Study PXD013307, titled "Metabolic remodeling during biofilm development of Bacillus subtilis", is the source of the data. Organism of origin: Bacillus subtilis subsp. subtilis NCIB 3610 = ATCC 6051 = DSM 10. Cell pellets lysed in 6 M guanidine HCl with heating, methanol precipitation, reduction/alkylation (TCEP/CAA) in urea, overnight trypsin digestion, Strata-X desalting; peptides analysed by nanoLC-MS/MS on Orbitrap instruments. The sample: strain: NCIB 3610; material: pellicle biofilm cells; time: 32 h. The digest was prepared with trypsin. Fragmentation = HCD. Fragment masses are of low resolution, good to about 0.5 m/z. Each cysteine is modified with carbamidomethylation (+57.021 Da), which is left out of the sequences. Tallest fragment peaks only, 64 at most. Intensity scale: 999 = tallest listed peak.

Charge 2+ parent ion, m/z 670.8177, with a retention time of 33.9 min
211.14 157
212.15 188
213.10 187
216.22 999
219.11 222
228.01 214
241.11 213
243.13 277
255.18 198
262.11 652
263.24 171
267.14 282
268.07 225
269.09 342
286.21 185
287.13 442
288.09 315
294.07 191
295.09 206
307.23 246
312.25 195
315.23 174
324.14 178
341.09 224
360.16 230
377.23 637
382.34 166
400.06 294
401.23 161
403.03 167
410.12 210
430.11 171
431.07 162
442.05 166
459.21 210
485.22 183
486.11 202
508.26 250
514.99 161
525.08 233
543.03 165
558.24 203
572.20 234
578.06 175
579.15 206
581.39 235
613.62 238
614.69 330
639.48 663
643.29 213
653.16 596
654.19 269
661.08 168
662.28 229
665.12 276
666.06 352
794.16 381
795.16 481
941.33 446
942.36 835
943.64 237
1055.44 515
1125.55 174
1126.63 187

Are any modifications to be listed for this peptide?
None.

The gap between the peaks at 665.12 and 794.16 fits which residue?
The gap amounts to 129.04; the matching residue is glutamate (E) at residue mass 129.04.

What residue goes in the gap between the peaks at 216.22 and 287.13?
For a gap of 70.91, the match is alanine (A), with residue mass 71.04.

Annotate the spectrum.
y6 (578.06); y7 +S (665.12); y8 +E (794.16); y9 +F (941.33); y11 +AL (1125.55); b2 +NT (216.22); b3 +A (287.13); b4 +L (400.06); y4-NH3 (403.03); b3-H2O (269.09)

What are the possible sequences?
NTALFESGTMGGR
Certainty: 99%